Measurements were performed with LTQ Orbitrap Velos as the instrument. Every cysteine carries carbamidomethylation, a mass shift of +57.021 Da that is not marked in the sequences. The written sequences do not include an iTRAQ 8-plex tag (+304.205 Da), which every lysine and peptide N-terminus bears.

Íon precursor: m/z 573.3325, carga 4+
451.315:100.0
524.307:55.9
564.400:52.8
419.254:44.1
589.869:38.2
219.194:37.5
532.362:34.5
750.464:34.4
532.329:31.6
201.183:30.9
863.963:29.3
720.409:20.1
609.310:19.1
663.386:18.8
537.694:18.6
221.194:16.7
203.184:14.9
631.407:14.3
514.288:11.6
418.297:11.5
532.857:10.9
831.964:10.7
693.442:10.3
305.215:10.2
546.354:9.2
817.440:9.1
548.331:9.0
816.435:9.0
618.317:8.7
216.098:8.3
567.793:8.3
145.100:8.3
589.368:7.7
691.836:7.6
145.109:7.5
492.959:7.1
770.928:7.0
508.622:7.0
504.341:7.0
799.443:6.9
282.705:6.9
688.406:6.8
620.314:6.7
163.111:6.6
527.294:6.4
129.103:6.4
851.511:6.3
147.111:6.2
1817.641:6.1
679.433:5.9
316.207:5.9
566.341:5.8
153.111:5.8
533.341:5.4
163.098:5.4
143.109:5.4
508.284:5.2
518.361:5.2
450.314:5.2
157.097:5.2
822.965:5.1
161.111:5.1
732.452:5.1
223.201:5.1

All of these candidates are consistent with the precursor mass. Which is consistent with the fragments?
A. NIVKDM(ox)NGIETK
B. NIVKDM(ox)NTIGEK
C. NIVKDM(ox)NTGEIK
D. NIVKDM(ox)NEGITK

Candidate C. Totals of matched b and y ions: 9 for A, 11 for B, 14 for C and 9 for D.

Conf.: almost certain
Ions assigned: {"y1": 451.315, "y2": 564.400, "y2++": 282.705, "y3": 693.442, "y4": 750.464, "y5": 851.511, "b1": 419.254, "b3": 631.407, "b5++": 589.869, "b6++": 663.386, "b7++": 720.409, "b8++": 770.928, "b9++": 799.443, "b10++": 863.963, "y4-H2O": 732.452, "a2": 504.341, "internal NT": 216.098, "internal KD": 548.331, "cleaved tag": 305.215}